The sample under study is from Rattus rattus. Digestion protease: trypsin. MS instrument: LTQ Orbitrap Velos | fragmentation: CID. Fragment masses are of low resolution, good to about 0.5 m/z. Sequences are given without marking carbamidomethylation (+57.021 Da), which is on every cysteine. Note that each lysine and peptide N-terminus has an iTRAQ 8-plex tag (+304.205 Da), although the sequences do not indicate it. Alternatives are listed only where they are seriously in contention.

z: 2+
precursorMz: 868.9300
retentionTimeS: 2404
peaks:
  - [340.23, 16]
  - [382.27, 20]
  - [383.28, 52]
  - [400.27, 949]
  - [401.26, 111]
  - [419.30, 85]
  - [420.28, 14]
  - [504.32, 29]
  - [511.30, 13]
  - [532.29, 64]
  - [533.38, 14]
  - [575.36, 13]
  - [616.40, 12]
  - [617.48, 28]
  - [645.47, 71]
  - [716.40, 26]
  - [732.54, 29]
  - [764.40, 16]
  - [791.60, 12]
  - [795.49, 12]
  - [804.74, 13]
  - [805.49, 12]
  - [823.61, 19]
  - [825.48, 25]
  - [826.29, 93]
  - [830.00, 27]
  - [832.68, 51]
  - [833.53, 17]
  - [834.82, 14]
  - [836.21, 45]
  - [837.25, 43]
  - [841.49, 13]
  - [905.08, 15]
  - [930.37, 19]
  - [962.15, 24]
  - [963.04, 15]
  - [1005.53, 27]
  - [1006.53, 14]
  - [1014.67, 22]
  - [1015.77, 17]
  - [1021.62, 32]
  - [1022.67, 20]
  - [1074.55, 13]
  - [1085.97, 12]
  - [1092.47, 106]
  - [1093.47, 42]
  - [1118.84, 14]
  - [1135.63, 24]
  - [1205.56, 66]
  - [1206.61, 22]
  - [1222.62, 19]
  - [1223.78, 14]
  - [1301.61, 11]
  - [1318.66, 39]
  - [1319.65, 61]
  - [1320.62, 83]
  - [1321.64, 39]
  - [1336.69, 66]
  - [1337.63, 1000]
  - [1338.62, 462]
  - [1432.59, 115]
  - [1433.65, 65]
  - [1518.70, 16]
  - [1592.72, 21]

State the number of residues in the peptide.
Length: 13 residues.

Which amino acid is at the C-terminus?
R, that is, arginine.

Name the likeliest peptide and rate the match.
* NLLSCENSDPGAR, 99%

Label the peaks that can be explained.
382.27 = y4-H2O, 383.28 = y4-NH3, 400.27 = y4, 401.26 = y4 isotope, 419.30 = b1, 420.28 = b1 isotope, 504.32 = a2, 532.29 = b2, 533.38 = b2 isotope, 617.48 = a3, 645.47 = b3, 716.40 = y7, 732.54 = b4, 1005.53 = y9, 1006.53 = y9 isotope, 1021.62 = b6, 1022.67 = b6 isotope, 1092.47 = y10, 1093.47 = y10 isotope, 1135.63 = b7, 1222.62 = b8, 1223.78 = b8 isotope, 1318.66 = y12, 1319.65 = b9-H2O, 1320.62 = b9-NH3, 1321.64 = b9-NH3 isotope, 1337.63 = b9, 1338.62 = b9 isotope

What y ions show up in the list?
y4, y7, y9, y10 and y12.